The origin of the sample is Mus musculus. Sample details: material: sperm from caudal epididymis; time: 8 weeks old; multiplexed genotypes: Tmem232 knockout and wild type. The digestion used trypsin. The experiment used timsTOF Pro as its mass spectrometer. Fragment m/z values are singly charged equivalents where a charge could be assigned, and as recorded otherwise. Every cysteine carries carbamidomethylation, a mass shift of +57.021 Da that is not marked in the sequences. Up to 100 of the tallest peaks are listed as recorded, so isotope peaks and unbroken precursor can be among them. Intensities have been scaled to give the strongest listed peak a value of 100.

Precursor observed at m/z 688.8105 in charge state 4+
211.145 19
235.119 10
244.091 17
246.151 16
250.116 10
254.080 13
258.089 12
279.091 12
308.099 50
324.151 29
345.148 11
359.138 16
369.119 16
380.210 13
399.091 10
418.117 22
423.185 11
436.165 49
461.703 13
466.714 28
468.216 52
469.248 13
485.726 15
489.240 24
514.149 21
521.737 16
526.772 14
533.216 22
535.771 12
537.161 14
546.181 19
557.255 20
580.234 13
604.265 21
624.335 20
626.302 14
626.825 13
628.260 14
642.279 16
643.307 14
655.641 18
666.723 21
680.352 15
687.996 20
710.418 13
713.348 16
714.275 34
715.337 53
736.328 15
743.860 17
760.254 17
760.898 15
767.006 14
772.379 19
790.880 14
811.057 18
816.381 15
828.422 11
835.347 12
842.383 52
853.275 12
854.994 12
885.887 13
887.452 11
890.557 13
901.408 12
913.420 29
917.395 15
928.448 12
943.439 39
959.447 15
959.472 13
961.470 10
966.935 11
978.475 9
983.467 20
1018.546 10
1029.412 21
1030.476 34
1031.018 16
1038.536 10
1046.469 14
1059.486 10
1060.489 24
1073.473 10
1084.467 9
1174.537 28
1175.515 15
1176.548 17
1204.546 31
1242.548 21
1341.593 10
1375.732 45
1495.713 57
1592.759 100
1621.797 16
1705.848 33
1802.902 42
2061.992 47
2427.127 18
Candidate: FCQPCPCPLPHLANFAESCYRK - 99%
Precursor error: -1.8 ppm; Matched intensity: 25%; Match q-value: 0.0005; Protein match: Laminin subunit alpha-4 (Lama4, P97927); Observed mass: 2751.213 Da; Residues whose order the peaks leave open: F1-Q3, C5-C7, H11-A13, E17-S18, C19-K22
Ion assignments:
436.17: b3+
521.74: y8-H2O++
533.22: b4+
546.18: internal-CQPC
626.30: y4+
680.35: internal-PHLANF
842.38: y6+
913.42: y7+
1060.49: y8+
1174.54: y9+
1495.71: y12+
1592.76: y13+
1705.85: y14+
1802.90: y15+
2427.13: y20-H2O+